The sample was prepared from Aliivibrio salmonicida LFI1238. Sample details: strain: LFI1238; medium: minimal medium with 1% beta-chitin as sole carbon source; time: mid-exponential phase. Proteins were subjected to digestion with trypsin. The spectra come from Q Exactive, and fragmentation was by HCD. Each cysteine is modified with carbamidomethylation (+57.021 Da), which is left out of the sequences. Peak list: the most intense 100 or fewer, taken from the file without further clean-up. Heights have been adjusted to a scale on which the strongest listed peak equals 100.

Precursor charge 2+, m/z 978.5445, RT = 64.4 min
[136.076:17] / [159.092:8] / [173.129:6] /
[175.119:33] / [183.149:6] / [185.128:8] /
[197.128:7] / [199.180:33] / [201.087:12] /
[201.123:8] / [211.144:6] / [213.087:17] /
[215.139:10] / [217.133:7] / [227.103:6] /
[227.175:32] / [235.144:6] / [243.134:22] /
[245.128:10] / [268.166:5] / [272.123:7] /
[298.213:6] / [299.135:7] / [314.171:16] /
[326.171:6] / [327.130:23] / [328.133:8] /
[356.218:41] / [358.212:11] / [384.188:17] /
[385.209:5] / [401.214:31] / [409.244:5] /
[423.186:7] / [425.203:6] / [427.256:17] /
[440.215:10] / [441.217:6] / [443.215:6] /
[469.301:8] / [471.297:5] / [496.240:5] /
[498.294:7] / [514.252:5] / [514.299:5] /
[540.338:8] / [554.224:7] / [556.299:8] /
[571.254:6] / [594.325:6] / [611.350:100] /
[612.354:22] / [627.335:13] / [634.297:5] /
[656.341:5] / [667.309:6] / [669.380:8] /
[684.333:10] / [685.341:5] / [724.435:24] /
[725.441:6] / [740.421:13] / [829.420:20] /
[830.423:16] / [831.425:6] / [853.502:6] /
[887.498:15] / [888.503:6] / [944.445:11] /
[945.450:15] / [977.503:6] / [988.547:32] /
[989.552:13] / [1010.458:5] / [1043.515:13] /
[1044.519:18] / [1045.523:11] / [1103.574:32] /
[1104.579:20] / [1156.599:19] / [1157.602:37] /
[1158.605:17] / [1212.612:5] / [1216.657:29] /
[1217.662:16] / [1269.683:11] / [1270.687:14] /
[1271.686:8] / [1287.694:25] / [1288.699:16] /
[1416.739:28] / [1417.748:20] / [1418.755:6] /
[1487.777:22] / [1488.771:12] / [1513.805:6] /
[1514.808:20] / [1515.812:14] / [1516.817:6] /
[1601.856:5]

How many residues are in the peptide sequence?
Length: 17 residues.

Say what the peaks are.
175.119 y1 +R, 401.214 y3 +PE, 514.299 y4 +L, 611.350 y5 +P, 724.435 y6 +I, 887.498 y7 +Y, 988.547 y8 +T, 1103.574 y9 +D, 1216.657 y10 +L, 1287.694 y11 +A, 1416.739 y12 +E, 1487.777 y13 +A, 227.175 b2 +II, 356.218 b3 +E, 469.301 b4 +L, 540.338 b5 +A, 669.380 b6 +E, 740.421 b7 +A, 853.502 b8 +L, 384.188 y3-NH3, 594.325 y5-NH3, 1269.683 y11-H2O, 199.180 a2, 183.149 internal IP-CO, 185.128 internal LA, 201.087 internal AE, 211.144 internal IP, 215.139 internal IE-CO, 227.103 internal PE, 243.134 internal IE, 272.123 internal AEA, 314.171 internal ELA, 385.209 internal LAEA, 427.256 internal IELA, 443.215 internal ELAE, 136.076 imm Y, 612.354 y5 M+1, 725.441 y6 M+1, 888.503 y7 M+1, 989.552 y8 M+1, 1104.579 y9 M+1, 1217.662 y10 M+1, 1270.687 y11-H2O M+1, 1271.686 y11-H2O M+2, 1288.699 y11 M+1, 1417.748 y12 M+1, 1418.755 y12 M+2, 1488.771 y13 M+1

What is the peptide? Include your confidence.
IIELAEALDTYIPLPER
Confidence in the match: high, 90%

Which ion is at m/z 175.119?
The identity of the m/z 175.119 peak is y1: the last residue (R), charge 1+.